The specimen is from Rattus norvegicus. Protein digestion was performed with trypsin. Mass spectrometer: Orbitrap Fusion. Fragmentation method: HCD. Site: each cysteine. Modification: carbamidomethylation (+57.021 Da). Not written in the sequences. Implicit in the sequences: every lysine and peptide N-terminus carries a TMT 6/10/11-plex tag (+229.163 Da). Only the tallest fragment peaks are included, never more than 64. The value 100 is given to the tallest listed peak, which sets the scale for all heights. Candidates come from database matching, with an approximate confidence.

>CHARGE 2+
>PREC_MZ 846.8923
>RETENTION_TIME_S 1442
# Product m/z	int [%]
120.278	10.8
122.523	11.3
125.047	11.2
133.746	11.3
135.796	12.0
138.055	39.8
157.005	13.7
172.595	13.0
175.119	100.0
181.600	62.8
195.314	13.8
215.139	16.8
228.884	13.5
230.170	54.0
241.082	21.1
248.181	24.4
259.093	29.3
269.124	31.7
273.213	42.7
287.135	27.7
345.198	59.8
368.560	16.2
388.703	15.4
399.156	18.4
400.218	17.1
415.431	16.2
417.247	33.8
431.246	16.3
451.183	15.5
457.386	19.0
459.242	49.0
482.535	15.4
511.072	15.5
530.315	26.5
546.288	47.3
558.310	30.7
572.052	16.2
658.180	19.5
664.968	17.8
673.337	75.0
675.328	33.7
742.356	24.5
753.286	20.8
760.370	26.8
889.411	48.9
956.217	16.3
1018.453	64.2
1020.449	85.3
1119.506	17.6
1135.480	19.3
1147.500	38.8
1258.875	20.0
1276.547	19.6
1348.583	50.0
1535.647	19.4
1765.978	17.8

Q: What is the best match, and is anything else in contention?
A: DNVDSEEEEIER
ID confidence: very high

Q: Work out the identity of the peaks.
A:
175.12 y1
230.17 tag ion
241.08 int(EE-H2O)
259.09 int(EE)
287.14 y2-NH3
345.20 b1
400.22 y3-NH3
417.25 y3
431.25 a2
459.24 b2
530.32 a3
546.29 y4
558.31 b3
673.34 b4
675.33 y5
742.36 b5-H2O
760.37 b5
889.41 b6
1018.45 b7
1020.45 y8
1119.51 a8
1135.48 y9
1147.50 b8
1276.55 b9
1348.58 y11

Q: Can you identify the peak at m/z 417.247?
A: m/z 417.247 is y3: the last 3 residues (IER), charge 1+.

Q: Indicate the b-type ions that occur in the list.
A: b1, b2, b3, b4, b5, b6, b7, b8 and b9.

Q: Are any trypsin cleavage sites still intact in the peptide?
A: No.